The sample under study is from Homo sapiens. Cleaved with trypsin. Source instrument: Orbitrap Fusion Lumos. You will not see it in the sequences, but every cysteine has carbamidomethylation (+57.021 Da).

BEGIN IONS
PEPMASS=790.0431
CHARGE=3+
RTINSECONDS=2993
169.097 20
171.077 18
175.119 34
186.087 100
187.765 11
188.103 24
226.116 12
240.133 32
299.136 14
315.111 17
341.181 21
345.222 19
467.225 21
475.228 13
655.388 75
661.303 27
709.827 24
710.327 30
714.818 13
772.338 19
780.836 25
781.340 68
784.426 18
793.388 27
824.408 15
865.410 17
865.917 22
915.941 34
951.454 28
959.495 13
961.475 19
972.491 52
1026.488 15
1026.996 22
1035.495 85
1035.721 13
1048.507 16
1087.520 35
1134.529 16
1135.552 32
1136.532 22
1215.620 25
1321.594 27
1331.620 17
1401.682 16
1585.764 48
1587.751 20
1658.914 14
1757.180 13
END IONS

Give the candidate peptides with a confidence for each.
[Acetyl]-AGQPAATGSPSADKDGMEPNVVAR
Estimated probability: 99%

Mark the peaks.
y1: 175.119
y3: 345.222
y6: 655.388
y7: 784.426
y9: 972.491
y10: 1087.520
y11: 1215.620
y13: 1401.682
y15: 1585.764
y15^2: 793.388
y17^2: 865.410
y18^2: 915.941
y19^2: 951.454
y21^2: 1035.495
b2: 171.077
b3: 299.136
b5: 467.225
y21-H2O^2: 1026.488
y21-NH3^2: 1026.996
int(PA): 169.097
int(GQ): 186.087
int(QP): 226.116
int(PAA): 240.133
int(PAAT): 341.181
y17^2 iso1: 865.917

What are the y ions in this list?
y1, y3, y6, y7, y9, y10, y11, y13, y15, y17, y18, y19 and y21.